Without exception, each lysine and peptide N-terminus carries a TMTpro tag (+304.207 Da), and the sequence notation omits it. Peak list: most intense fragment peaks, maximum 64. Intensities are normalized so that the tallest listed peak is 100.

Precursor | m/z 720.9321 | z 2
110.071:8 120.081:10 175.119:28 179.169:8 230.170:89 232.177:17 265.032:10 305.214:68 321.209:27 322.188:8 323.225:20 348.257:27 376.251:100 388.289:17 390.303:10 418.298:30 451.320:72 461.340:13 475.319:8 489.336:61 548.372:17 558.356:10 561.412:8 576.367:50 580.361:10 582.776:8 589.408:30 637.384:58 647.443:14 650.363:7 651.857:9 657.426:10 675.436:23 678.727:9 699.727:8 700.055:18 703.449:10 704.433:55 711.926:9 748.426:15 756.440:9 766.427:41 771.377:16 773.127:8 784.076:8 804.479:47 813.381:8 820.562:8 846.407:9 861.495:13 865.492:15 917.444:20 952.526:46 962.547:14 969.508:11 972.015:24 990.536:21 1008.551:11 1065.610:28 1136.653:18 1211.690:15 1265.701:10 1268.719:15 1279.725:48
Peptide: ALSVEGEK, 0.99
PTMs: only the fixed ones
Formula: C51[13C]14H111N11[15N]4O20
Organism: Mus musculus
Measured neutral mass: 1439.850 Da
Order not fixed by the main ion series: none
Interpreted peaks:
451.320 y(1)
580.361 y(2)
637.384 y(3)
766.427 y(4)
865.492 y(5)
952.526 y(6)
1065.610 y(7)
376.251 b(1)
489.336 b(2)
576.367 b(3)
675.436 b(4)
804.479 b(5)
861.495 b(6)
990.536 b(7)
558.356 b(3)-H2O
657.426 b(4)-H2O
348.257 a(1)
461.340 a(2)
548.372 a(3)
647.443 a(4)
962.547 a(7)
711.926 precursor-H2O++
305.214 cleaved tag

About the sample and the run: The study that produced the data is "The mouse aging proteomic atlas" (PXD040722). Sample organism: Mus musculus. Sample conditions: strain: C57BL/6J; genotype: wild type; mixed in run: ages 6, 15, 24 and 30 months. The protein sample was treated with trypsin for digestion. These spectra were measured on Orbitrap Fusion Lumos.